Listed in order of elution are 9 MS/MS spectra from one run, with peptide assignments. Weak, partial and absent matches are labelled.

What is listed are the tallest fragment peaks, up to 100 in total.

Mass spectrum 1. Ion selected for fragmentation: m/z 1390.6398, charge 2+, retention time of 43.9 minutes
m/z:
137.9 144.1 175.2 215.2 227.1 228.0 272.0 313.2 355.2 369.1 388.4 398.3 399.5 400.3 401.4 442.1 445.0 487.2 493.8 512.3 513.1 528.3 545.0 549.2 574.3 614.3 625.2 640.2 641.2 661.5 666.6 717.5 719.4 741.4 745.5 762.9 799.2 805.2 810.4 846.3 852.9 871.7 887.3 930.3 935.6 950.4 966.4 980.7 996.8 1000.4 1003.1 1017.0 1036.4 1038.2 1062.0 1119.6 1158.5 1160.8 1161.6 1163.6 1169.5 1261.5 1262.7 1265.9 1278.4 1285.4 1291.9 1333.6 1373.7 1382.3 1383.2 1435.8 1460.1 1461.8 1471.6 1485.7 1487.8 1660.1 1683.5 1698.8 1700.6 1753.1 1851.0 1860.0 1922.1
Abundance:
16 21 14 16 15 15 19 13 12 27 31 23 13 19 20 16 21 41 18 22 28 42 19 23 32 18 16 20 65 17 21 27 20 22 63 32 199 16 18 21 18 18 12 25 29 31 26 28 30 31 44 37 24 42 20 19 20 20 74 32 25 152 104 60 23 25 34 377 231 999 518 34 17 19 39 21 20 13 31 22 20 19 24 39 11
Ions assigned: 487.2 -> y4+, 574.3 -> y5+ +S, 799.2 -> y7+ +PQ, 966.4 -> y8+ +S(ph), 1261.5 -> y11+ +PPT, 1435.8 -> y13+ +SS, 1062.0 -> y20++, 745.5 -> b7+, 930.3 -> b9+ +NA, 1163.6 -> y11-H3PO4+, 528.3 -> b5-NH3+, 641.2 -> b6-NH3+, 1000.4 -> b10-NH3+, 717.5 -> a7+, 1262.7 -> y11+ isotope
ID: QAEDTISNASSQLSSPPTS(ph)PQSSPRK
Chance of being right: 0.98
Mods: phosphorylation on S19
Precursor mass error: -0.4 ppm
Bonds covered: 9 of 25
Residues whose order the peaks leave open: Q1-I6, N8-A9, S10-L13, P16-T18, P20-Q21, S23-K26

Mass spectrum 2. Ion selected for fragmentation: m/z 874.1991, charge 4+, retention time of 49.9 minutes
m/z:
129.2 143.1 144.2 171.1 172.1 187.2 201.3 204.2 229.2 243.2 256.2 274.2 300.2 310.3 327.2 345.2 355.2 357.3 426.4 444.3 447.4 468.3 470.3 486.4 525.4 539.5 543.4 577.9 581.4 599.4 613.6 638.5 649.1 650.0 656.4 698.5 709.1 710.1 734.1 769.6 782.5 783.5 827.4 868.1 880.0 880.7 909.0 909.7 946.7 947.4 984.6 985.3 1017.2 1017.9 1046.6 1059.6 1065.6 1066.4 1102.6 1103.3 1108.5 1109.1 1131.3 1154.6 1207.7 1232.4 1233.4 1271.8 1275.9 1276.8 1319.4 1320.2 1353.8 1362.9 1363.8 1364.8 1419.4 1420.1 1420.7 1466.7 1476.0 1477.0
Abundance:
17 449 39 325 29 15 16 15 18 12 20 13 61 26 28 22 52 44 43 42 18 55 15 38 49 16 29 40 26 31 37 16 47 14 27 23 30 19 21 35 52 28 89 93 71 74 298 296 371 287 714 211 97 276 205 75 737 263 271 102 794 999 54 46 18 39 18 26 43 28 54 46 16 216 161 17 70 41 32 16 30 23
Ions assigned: 310.3 -> y2+ +YK, 782.5 -> y6+, 1131.3 -> y18++, 1275.9 -> y21++ +SSD, 1319.4 -> y22++ +S, 880.0 -> y22+++, 1362.9 -> y23++ +S, 909.0 -> y23+++, 1419.4 -> y24++ +I, 946.7 -> y24+++, 1476.0 -> y25++ +L, 984.6 -> y25+++, 1017.2 -> y26+++ +V, 1046.6 -> y27+++ +S, 1065.6 -> y28+++ +G, 1108.5 -> y29+++ +E, 171.1 -> b2+ +AV, 300.2 -> b3+ +E, 357.3 -> b4+ +G, 444.3 -> b5+ +S, 543.4 -> b6+ +V, 656.4 -> b7+ +L, 525.4 -> b6-H2O+, 1154.6 -> b22-H2O++, 143.1 -> a2+, 1102.6 -> y29-H2O+++ or y29-NH3+++, 783.5 -> y6+ isotope
ID: AVEGSVLISSSSDHSLTVWKELEQKPTHHYK picked at isotope +1
Chance of being right: 0.98
Mods: none
Bonds covered: 12 of 30
Residues whose order the peaks leave open: A1-V2, S11-D13, H14-K25, P26-H29, Y30-K31

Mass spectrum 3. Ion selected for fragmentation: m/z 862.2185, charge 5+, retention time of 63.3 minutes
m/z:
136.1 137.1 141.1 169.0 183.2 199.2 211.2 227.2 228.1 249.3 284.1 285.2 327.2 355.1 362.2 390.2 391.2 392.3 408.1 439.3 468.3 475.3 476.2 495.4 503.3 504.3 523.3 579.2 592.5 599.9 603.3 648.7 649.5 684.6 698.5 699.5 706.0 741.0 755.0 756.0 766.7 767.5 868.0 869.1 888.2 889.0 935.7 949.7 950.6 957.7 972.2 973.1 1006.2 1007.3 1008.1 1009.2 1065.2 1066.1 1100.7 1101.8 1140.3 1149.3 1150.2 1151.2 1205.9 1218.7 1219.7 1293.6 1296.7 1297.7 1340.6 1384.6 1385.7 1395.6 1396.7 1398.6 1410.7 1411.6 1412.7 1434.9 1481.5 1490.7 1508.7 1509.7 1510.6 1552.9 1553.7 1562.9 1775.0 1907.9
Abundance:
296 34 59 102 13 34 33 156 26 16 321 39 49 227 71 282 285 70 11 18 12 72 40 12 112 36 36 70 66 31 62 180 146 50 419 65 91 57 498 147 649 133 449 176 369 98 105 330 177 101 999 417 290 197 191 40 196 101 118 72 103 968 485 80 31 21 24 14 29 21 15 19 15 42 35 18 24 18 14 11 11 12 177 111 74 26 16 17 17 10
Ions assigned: 391.2 -> y3+ +PFK, 603.3 -> y5+ +PD, 1218.7 -> y11+, 888.2 -> y16++, 972.2 -> y18++ +PA, 1065.2 -> y20++ +DA, 1100.7 -> y21++ +A, 1149.3 -> y22++ +P, 766.7 -> y22+++, 1205.9 -> y23++ +L, 1296.7 -> b12+, 648.7 -> b12++, 1395.6 -> b13+ +V, 698.5 -> b13++, 1508.7 -> b14+ +L, 755.0 -> b14++, 868.0 -> b16++ +PE, 949.7 -> b17++ +Y, 1006.2 -> b18++ +L, 1140.3 -> y22-H2O++, 579.2 -> b6-H3PO4+, 599.9 -> b12-H3PO4++, 1410.7 -> b14-H3PO4+, 706.0 -> b14-H3PO4++, 136.1 -> imm. Y, 392.3 -> y3+ isotope, 1396.7 -> b13+ isotope, 1411.6 -> b14-H3PO4+ isotope, 1509.7 -> b14+ isotope
ID: SLHTAS(ph)PSHGIQVLPEYLPADAPAPDQTDSSGQKKPDPFK
Chance of being right: 0.75
Alternatives: SLHT(ph)ASPSHGIQVLPEYLPADAPAPDQTDSSGQKKPDPFK (prob. 0.10); S(ph)LHTASPSHGIQVLPEYLPADAPAPDQTDSSGQKKPDPFK (prob. 0.05); SLHTASPS(ph)HGIQVLPEYLPADAPAPDQTDSSGQKKPDPFK (prob. 0.05)

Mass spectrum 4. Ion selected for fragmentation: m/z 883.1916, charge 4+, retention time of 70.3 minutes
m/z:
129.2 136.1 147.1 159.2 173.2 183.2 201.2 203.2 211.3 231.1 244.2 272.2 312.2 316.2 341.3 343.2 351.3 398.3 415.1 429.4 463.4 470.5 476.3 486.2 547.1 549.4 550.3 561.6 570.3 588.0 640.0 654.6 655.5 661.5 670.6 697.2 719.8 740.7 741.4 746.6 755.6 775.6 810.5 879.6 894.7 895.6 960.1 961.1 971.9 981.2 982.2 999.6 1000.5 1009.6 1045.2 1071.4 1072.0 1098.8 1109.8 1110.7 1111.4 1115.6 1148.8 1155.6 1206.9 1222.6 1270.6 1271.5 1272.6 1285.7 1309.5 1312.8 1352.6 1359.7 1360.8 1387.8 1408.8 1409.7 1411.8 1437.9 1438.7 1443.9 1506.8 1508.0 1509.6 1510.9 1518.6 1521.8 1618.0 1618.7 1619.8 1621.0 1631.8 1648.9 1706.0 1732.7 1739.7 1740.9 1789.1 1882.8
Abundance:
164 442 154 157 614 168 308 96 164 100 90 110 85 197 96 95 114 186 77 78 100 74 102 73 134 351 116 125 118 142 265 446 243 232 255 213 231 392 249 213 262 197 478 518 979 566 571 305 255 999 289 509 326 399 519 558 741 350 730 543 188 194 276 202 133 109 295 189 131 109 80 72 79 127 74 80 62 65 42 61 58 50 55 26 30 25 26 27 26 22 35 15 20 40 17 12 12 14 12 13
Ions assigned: 476.3 -> y4+, 1619.8 -> y15+, 810.5 -> y15++, 894.7 -> y17++ +PA, 960.1 -> y18++ +M, 1009.6 -> y19++ +V, 1045.2 -> y20++ +A, 697.2 -> y20+++, 1285.7 -> y25++, 971.9 -> y28+++ +SRV, 1109.8 -> y32+++, 201.2 -> b2+ +TV, 316.2 -> b3+ +D, 670.6 -> b13++, 719.8 -> b14++ +V, 1509.6 -> b15+ +A, 755.6 -> b15++, 1072.0 -> b21++, 183.2 -> b2-H2O+, 173.2 -> a2+, 1621.0 -> y15+ isotope
ID: TVDPSDSRVPLTAVAVMPAPHTSITM(ox)ASSDSTLR picked at isotope +3
Chance of being right: 0.85
Mods: oxidation on M26
Bonds covered: 12 of 33
Residues whose order the peaks leave open: T1-V2, P4-D6, S7-V9, P10-A13, P18-A19, P20-H21, T22-D30, S31-R34

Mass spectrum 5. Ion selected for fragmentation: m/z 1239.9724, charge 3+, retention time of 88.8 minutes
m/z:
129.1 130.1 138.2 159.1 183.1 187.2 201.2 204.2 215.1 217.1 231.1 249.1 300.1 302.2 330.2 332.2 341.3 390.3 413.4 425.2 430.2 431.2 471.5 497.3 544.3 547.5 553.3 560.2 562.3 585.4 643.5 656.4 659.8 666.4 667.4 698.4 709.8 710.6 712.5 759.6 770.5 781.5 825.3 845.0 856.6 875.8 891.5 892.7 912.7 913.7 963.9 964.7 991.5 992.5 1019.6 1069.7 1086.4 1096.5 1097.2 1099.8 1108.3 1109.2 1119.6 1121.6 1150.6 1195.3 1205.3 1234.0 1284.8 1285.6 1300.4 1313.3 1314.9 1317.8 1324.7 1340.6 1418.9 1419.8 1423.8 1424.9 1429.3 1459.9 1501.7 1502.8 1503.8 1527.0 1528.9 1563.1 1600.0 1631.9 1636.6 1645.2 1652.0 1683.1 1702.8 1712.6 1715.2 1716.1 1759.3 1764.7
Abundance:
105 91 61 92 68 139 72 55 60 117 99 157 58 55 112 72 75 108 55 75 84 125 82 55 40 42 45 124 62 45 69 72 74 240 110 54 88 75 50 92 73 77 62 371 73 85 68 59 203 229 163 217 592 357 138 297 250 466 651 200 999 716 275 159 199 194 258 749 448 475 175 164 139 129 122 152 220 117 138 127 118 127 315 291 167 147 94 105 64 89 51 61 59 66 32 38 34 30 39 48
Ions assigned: 390.3 -> y3+ +TNR, 666.4 -> y5+ +FE, 781.5 -> y6+ +D, 991.5 -> y8+ +PI, 1119.6 -> y9+ +K, 560.2 -> y9++, 1317.8 -> y11+ +VV, 1418.9 -> y12+ +T, 709.8 -> y12++, 759.6 -> y13++ +V, 1108.3 -> y20++, 1096.5 -> y30+++, 201.2 -> b2+ +IS, 430.2 -> b5+ +GGD, 1285.6 -> b13+, 643.5 -> b13++, 1501.7 -> b15+ +TD, 1429.3 -> y26-H2O++, 183.1 -> b2-H2O+, 891.5 -> b18-H2O++, 992.5 -> y8+ isotope, 1419.8 -> y12+ isotope, 1502.8 -> b15+ isotope
ID: ISGGDPTGRFAILTDPNSNDGLVTVVKPIDFETNR picked at isotope +2
Chance of being right: 0.90
Mods: none
Bonds covered: 12 of 34
Residues whose order the peaks leave open: I1-S2, G3-D5, P6-L13, T14-D15, P16-L22, P28-I29, F31-E32, T33-R35

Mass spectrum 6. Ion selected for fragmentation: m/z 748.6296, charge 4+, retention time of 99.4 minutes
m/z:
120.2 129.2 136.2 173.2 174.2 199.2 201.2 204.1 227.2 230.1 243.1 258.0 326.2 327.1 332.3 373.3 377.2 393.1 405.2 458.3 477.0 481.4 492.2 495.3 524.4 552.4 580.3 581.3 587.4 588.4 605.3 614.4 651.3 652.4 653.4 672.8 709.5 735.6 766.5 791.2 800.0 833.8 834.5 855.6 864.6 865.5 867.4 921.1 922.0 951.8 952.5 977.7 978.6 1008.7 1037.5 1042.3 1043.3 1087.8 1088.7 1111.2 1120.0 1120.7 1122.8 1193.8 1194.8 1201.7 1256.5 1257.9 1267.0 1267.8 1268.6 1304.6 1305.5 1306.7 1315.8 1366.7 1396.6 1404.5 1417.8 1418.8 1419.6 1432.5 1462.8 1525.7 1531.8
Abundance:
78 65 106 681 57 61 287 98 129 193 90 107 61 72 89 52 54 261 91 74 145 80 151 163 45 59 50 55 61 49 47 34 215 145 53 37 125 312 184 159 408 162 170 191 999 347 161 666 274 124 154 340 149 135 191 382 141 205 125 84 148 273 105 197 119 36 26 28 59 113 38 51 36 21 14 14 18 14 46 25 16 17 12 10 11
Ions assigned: 204.1 -> y2+ +GK, 332.3 -> y3+ +Q, 495.3 -> y4+ +Y, 651.3 -> y6+ +GV, 326.2 -> y6++, 766.5 -> y7+ +D, 867.4 -> y8+ +T, 1256.5 -> y12+, 735.6 -> y14++ +GR, 800.0 -> y15++ +E, 864.6 -> y16++ +E, 921.1 -> y17++ +L, 614.4 -> y17+++, 977.7 -> y18++ +L, 1042.3 -> y19++ +E, 1120.0 -> y21++ +GV, 1193.8 -> y22++ +F, 1267.0 -> y23++ +F, 201.2 -> b2+ +TV, 458.3 -> b5+ +SGI, 605.3 -> b6+ +F, 405.2 -> b8++ +FG, 1037.5 -> b10+ +VE, 129.2 -> y1-H2O+, 855.6 -> y16-H2O++, 1111.2 -> y21-H2O++, 327.1 -> b4-H2O+, 587.4 -> b6-H2O+, 173.2 -> a2+, 120.2 -> imm. F, 136.2 -> imm. Y
ID: TVSGIFFGVELLEEGRGQGFTDGVYQGK picked at isotope +1
Chance of being right: 0.99
Mods: none
Bonds covered: 18 of 27
Residues whose order the peaks leave open: T1-V2, S3-I5, G15-R16, G17-F20, G23-V24, G27-K28

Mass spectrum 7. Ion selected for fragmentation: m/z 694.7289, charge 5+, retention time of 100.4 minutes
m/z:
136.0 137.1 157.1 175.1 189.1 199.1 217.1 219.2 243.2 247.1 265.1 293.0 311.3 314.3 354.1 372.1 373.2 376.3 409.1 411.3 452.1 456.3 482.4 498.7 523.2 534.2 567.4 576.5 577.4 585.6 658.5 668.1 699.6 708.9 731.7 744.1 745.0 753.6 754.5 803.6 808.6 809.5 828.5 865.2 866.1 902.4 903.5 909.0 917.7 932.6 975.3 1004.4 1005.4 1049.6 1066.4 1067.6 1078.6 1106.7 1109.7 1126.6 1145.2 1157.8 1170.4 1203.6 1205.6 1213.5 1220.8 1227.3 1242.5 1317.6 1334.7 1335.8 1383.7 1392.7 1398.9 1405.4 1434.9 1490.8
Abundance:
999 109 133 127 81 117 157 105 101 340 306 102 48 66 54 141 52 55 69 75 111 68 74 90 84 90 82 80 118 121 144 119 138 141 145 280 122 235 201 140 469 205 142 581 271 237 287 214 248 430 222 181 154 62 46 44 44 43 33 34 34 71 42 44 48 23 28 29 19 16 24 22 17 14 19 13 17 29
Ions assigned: 175.1 -> y1+ +R, 411.3 -> y3+ +VH, 567.4 -> y5+ +GV, 482.4 -> y8++ +HQM, 1066.4 -> y9+ +C, 1203.6 -> y10+ +H, 744.1 -> y13++ +AVL, 808.6 -> y14++ +E, 865.2 -> y15++ +L, 1157.8 -> y20++, 909.0 -> y24+++, 932.6 -> y25+++ +A, 293.0 -> b2+ +EY, 456.3 -> b3+ +Y, 372.1 -> b6++ +SEA, 265.1 -> a2+, 577.4 -> b10++ or y15+++, 136.0 -> imm. Y
ID: EYYSEADASHCIQQILEAVLHCHQMGVVHR picked at isotope +3
Chance of being right: 0.95
Mods: none
Bonds covered: 14 of 29
Residues whose order the peaks leave open: E1-Y2, S4-E5, D7-H10, C11-I15, A18-L20, H23-M25, G26-V27, V28-H29

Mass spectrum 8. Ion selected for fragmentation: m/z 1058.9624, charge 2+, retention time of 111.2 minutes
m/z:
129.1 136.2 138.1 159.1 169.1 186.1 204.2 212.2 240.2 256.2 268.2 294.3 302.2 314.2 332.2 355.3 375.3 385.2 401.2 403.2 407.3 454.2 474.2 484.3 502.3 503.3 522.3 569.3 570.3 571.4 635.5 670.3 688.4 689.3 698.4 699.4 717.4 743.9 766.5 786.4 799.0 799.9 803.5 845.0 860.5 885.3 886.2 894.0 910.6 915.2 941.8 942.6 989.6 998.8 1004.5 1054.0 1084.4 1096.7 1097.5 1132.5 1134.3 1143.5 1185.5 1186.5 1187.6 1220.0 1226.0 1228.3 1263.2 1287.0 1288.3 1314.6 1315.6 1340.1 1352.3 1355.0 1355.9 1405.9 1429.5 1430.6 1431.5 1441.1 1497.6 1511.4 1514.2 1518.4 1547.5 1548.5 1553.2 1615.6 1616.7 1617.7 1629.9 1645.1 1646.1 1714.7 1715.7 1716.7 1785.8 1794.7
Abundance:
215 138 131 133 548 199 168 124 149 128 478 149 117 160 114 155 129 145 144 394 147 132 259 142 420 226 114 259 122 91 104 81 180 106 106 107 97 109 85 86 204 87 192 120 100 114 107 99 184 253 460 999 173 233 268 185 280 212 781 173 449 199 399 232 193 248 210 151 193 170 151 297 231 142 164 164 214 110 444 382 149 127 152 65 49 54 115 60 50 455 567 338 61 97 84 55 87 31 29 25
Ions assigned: 294.3 -> y2+ +FK, 407.3 -> y3+ +I, 522.3 -> y4+ +D, 1185.5 -> y10+, 1314.6 -> y11+ +E, 1429.5 -> y12+ +D, 1615.6 -> y13+ +W, 1714.7 -> y14+ +V, 1785.8 -> y15+ +A, 941.8 -> y16++ +P, 332.2 -> b3+ +FSP, 403.2 -> b4+ +A, 502.3 -> b5+ +V, 688.4 -> b6+ +W, 803.5 -> b7+ +D, 129.1 -> y1-H2O+, 1084.4 -> y9-H2O+, 314.2 -> b3-H2O+, 385.2 -> b4-H2O+, 484.3 -> b5-H2O+, 670.3 -> b6-H2O+, 474.2 -> a5+, 159.1 -> imm. W, 689.3 -> b6+ isotope, 1186.5 -> y10+ isotope, 1315.6 -> y11+ isotope, 1430.6 -> y12+ isotope, 1616.7 -> y13+ isotope
ID: FSPAVWDET(-h2o)CNCM(ox)LDIFK
Chance of being right: 0.60
Alternatives: FSPAVWDE(-h2o)TCNCM(ox)LDIFK (prob. 0.05)

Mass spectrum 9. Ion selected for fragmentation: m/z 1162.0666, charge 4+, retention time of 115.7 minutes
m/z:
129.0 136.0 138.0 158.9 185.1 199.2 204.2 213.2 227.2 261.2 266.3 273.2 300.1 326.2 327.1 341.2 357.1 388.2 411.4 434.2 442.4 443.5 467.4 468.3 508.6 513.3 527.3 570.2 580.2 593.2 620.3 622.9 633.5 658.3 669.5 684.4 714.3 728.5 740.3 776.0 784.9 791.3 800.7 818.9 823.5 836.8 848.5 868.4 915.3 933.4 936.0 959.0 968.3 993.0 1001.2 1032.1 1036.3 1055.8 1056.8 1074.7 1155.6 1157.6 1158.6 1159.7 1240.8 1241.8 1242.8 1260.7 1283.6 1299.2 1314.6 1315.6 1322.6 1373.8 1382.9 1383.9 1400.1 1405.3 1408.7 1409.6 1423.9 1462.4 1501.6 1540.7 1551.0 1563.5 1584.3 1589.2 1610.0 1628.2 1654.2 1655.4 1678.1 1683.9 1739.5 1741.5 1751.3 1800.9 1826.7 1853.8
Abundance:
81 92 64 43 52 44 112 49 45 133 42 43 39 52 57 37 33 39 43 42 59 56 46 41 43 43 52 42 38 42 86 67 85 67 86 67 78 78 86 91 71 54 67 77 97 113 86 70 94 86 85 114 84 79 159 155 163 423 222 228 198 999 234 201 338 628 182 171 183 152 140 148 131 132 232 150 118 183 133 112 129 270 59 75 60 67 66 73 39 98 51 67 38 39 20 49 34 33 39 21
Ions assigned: 261.2 -> y2+ +NK, 580.2 -> y5+ +FGD, 933.4 -> y8+ +HLC, 467.4 -> y8++, 669.5 -> y11++ +YLQ, 1408.7 -> y12+ +A, 1155.6 -> y21++, 791.3 -> b6+, 728.5 -> b12++, 784.9 -> b13++ +I, 1240.8 -> b20++, 1382.9 -> b23++ +PSV, 1032.1 -> b26+++ +QSN, 1055.8 -> b27+++ +A, 1283.6 -> b33+++, 129.0 -> y1-H2O+, 915.3 -> y8-H2O+, 658.3 -> b5-H2O+, 1373.8 -> b23-H2O++, 776.0 -> y14++ or b13-H2O++, 136.0 -> imm. Y, 1409.6 -> y12+ isotope
ID: EFGWRDPELPEVIQMLQHQFPSVQSNAAAYLQHLCFGDNK picked at isotope +2
Chance of being right: 0.80

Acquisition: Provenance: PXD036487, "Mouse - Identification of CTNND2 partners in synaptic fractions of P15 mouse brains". The analysed material came from Mus musculus. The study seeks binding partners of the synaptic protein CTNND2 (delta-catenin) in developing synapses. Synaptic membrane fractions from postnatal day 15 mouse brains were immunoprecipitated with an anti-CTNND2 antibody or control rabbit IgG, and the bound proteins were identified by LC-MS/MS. Brain subcellular fractionation gave CHAPS-solubilised synaptic membranes; co-IP used anti-CTNND2 or IgG cross-linked to protein G magnetic beads; on-bead trypsin/LysC digestion; C18 StageTip desalting; LC-MS/MS on an Orbitrap Fusion. The sample: strain: Swiss; material: brain synaptic membrane fraction; time: postnatal day 15. Protein cleavage by trypsin. Run on Orbitrap Fusion, fragmented with HCD. Low-resolution MS/MS; allow 0.5 m/z on fragment masses.